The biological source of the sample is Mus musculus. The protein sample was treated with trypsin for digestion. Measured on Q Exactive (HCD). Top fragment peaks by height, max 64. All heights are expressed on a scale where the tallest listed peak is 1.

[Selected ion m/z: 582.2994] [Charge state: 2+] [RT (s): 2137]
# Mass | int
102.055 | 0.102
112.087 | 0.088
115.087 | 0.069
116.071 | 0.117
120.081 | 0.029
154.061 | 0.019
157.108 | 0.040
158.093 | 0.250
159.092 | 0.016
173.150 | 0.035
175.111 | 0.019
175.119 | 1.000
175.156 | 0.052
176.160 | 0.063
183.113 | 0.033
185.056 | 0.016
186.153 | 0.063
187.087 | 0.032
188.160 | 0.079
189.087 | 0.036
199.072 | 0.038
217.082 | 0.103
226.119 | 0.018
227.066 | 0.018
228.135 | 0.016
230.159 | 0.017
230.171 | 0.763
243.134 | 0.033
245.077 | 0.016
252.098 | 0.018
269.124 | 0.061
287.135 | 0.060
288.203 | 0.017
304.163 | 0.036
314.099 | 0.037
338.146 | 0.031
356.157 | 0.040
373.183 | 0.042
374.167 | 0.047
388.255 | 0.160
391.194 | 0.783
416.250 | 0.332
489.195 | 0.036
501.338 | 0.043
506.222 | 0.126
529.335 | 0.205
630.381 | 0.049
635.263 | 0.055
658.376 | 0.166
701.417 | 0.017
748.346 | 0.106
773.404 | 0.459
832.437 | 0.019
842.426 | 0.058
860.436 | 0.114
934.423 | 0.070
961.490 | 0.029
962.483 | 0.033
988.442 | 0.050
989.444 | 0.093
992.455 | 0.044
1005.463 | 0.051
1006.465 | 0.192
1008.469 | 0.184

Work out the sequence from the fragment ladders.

For the precursor at m/z 582.2994 in charge state 2+, the neutral mass is 1162.584 Da.

With water plus a proton (19.018) as the starting point, the y ladder from the C-terminus reads:
y1 175.119: +156.101 = R
y2 304.163: +129.044 = E
y3 391.194: +87.031 = S
y4 506.222: +115.028 = D
y5 635.263: +129.041 = E
y6 748.346: +113.083 = L/I
Last y -> MH+ (whole peptide): 415.25 = W with the terminal +229.16

b series, reading in from the N-terminus, initial value a proton (1.007):
b1 416.250: +415.243 = W with the terminal +229.16
b2 529.335: +113.085 = L/I
b3 658.376: +129.041 = E
b4 773.404: +115.028 = D
b5 860.436: +87.032 = S
Delta mass, final b ion to full peptide (MH+ minus water): 285.14 = a gap consistent with E + R, or V + W

Calculated mass 1162.582 Da; matched peptide (tmt)-WLEDSER. The masses do not tell L from I, so that choice is not read from the ladders.

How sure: near certain
Assigned peaks:
- y1, 175.119
- y3, 391.194
- tag ion, 230.171
- b4, 773.404
- b1, 416.250
- y1-NH3, 158.093
- b2, 529.335
- b3, 658.376
- a1, 388.255
- y4, 506.222
- b5, 860.436
- y6, 748.346
- SE internal, 217.082
- imm. E, 102.055
- imm. R-NH3, 112.087
- y2-NH3, 287.135
- b5-H2O, 842.426
- y5, 635.263
- a3, 630.381
- y3-NH3, 374.167
- a2, 501.338
- y3-H2O, 373.183
- y1-H2O, 157.108
- SE-H2O internal, 199.072
- SE-CO internal, 189.087
- y4-NH3, 489.195
- y2, 304.163
- LE internal, 243.134
- a5, 832.437
- ED-H2O internal, 227.066
- imm. W, 159.092
- ED internal, 245.077